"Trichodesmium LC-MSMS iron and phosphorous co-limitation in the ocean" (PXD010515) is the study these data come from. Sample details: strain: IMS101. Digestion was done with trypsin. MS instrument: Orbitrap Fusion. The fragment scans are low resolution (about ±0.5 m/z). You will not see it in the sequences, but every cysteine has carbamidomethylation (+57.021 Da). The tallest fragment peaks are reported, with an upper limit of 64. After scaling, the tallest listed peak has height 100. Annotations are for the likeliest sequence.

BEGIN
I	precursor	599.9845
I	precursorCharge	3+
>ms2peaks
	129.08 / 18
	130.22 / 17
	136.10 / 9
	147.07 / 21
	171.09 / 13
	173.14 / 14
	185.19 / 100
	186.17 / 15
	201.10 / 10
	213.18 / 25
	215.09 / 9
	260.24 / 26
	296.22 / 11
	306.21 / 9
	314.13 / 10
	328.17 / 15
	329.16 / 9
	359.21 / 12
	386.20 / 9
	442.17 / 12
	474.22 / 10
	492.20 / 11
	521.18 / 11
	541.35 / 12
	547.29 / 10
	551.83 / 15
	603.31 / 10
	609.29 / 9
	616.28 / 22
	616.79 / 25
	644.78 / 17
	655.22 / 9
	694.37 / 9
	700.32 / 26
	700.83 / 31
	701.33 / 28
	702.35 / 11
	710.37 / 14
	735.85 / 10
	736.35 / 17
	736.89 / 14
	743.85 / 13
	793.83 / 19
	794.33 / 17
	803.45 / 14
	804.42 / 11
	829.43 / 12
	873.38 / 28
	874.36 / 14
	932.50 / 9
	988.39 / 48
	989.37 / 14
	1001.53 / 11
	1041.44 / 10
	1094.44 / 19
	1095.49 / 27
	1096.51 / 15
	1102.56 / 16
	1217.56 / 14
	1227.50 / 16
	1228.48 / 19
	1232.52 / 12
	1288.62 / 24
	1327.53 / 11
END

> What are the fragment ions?
y(1) +K	147.07
y(2) +L	260.24
y(3) +V	359.21
y(4) +D	474.22
y(5) +E	603.31
y(6) +V	702.35
y(7) +T	803.45
y(9) +YQ	1094.44
y(10)^2 +H	616.79
y(12)^2 +PA	700.83
y(13)^2 +A	736.35
b(2) +LV	213.18
b(3) +D	328.17
y(1)-H2O	129.08
a(2)	185.19
immonium Y	136.10

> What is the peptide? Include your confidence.
1. LVDAPAHYQTVEDVLK (very high)

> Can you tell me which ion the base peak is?
The identity of the m/z 185.19 peak is a(2): the first 2 residues (LV), charge 1+, minus CO.

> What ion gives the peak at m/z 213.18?
m/z 213.18 represents b(2), namely the first 2 residues (LV), charge 1+.

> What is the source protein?
Radical SAM (Tery_4964, Q10V46), residues 50 to 65.

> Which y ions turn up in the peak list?
y1, y2, y3, y4, y5, y6, y7, y9, y10, y12 and y13.